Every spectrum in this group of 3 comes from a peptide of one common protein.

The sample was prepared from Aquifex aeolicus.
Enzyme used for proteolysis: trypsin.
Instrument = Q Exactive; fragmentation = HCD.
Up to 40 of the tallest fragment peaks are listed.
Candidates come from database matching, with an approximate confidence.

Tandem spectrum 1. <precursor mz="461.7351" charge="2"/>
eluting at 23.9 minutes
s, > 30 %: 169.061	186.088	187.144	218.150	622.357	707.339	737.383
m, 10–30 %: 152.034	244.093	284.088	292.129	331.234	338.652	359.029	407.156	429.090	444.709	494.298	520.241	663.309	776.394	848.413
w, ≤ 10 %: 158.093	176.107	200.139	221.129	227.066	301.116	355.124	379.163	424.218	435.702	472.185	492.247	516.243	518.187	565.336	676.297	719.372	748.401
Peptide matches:
* GQDGAYLAK (almost certain)
Labelled peaks:
- 218.150: y2
- 331.234: y3
- 494.298: y4
- 565.336: y5
- 622.357: y6
- 737.383: y7
- 186.088: b2
- 301.116: b3
- 200.139: y2-H2O
- 719.372: y7-H2O
- 848.413: y8-NH3
- 424.218: y8-H2O²⁺
- 169.061: b2-NH3
- 284.088: b3-NH3
- 158.093: a2
- 244.093: QD internal
- 292.129: GAY internal
- 407.156: DGAY internal

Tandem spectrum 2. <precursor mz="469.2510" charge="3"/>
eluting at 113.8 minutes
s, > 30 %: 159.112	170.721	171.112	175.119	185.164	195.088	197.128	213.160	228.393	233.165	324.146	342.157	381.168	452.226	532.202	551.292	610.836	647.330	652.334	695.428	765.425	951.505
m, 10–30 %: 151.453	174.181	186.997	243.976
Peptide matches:
* LFGHWITVNYR (almost certain)
Labelled peaks:
- 175.119: y1
- 452.226: y3
- 551.292: y4
- 765.425: y6
- 951.505: y7
- 233.165: a2
- 342.157: FGH internal
- 381.168: GHW internal

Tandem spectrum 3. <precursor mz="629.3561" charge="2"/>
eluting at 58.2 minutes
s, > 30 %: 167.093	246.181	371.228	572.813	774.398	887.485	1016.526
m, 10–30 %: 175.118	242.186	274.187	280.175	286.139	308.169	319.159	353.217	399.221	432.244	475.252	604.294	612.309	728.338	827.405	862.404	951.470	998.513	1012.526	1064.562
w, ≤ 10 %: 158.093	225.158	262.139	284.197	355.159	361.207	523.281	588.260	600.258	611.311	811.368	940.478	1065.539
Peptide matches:
* LKELGIENDVK (almost certain)
Labelled peaks:
- 246.181: y2
- 361.207: y3
- 475.252: y4
- 604.294: y5
- 774.398: y7
- 887.485: y8
- 1016.526: y9
- 572.813: y10²⁺
- 242.186: b2
- 371.228: b3
- 1012.526: b9
- 998.513: y9-H2O
- 225.158: b2-NH3
- 353.217: b3-H2O
- 284.197: LGI internal

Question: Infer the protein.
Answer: GDP-mannose 4,6-dehydratase (rfbD, O67175).

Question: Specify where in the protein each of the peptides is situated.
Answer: GQDGAYLAK (13-21), LKELGIENDVK (45-55), LFGHWITVNYR (156-166).

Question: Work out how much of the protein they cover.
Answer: Covered: 31 of 345 residues = 9%.